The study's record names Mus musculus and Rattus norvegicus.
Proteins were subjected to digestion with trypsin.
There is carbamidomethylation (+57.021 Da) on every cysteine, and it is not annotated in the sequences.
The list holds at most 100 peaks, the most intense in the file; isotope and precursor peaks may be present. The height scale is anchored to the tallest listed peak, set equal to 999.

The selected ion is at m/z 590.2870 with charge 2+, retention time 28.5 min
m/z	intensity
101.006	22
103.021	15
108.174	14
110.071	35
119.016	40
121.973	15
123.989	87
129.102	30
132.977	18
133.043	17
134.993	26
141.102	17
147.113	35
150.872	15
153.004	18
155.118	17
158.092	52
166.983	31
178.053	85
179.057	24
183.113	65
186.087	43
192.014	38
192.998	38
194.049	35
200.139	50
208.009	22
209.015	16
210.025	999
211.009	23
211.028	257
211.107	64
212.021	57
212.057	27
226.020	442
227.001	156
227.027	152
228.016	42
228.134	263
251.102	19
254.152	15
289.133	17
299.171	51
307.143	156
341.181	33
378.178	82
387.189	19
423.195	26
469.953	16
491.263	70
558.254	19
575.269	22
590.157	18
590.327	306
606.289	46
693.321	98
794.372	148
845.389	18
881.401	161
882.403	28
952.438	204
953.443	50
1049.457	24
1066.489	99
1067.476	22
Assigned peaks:
| m/z | ion |
|---|---|
| 147.113 | y1 |
| 307.143 | y2 |
| 378.178 | y3 |
| 491.263 | y4 |
| 606.289 | y5 |
| 693.321 | y6 |
| 794.372 | y7 |
| 881.401 | y8 |
| 952.438 | y9 |
| 1066.489 | y10 |
| 228.134 | b2 |
| 299.171 | b3 |
| 129.102 | y1-H2O |
| 289.133 | y2-H2O |
| 1049.457 | y10-NH3 |
| 211.107 | b2-NH3 |
| 200.139 | a2 |
| 387.189 | internal SDLA |
| 133.043 | immonium C(cam) |
| 882.403 | y8+i |
| 953.443 | y9+i |
Possible identities: {"INASTSDLACK": "99%"}
Modified residues: only the fixed ones | Calculated mass: 1178.5601 Da | Mass error: -0.6 ppm | Source protein: Netrin receptor UNC5A (Unc5a, O08721) | Position in protein: 753-763 | Taxon: Rattus norvegicus | Residues the ladder does not order: none